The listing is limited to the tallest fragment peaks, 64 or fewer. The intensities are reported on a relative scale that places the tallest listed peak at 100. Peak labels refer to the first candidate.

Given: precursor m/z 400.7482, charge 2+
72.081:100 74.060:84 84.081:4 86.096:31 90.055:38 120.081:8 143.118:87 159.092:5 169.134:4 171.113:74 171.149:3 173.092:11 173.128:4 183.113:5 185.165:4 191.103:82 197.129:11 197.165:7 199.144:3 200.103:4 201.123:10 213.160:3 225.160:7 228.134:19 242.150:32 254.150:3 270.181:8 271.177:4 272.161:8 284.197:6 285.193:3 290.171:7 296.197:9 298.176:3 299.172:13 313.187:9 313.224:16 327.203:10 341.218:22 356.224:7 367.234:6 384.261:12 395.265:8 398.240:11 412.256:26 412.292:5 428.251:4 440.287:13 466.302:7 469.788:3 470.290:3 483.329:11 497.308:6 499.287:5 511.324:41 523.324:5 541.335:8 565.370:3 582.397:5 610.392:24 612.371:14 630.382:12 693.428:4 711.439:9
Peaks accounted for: 90.055 -> y1; 191.103 -> y2; 290.171 -> y3; 630.382 -> y7; 171.113 -> b2; 284.197 -> b3; 341.218 -> b4; 412.256 -> b5; 511.324 -> b6; 610.392 -> b7; 711.439 -> b8; 173.092 -> y2-H2O; 272.161 -> y3-H2O; 499.287 -> y6-H2O; 612.371 -> y7-H2O; 693.428 -> b8-H2O; 143.118 -> a2; 313.224 -> a4; 384.261 -> a5; 483.329 -> a6; 582.397 -> a7; 171.149 -> int VV-CO; 173.128 -> int VT-CO; 183.113 -> int VT-H2O; 185.165 -> int VL-CO; 199.144 -> int VV; 201.123 -> int VT; 213.160 -> int VL; 228.134 -> int GAV; 242.150 -> int LGA; 270.181 -> int VLG; 327.203 -> int GAVV; 72.081 -> V immonium; 74.060 -> T immonium; 86.096 -> L/I immonium
Potential peptides:
1. AVLGAVVTA [99%]
PTMs: none; Theoretical neutral mass: 799.4804 Da; Matched intensity: 82%; Cleavages seen: 7 of 8; Protein: HLA class I histocompatibility antigen, C alpha chain (HLA-C, P10321); Position in protein: 322-330; Protein's organism: Homo sapiens; Precursor neutral mass: 799.482 Da

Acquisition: Derived from Homo sapiens. There was no protease digestion in this experiment. Fragmentation was carried out by HCD, with Orbitrap Fusion as the instrument.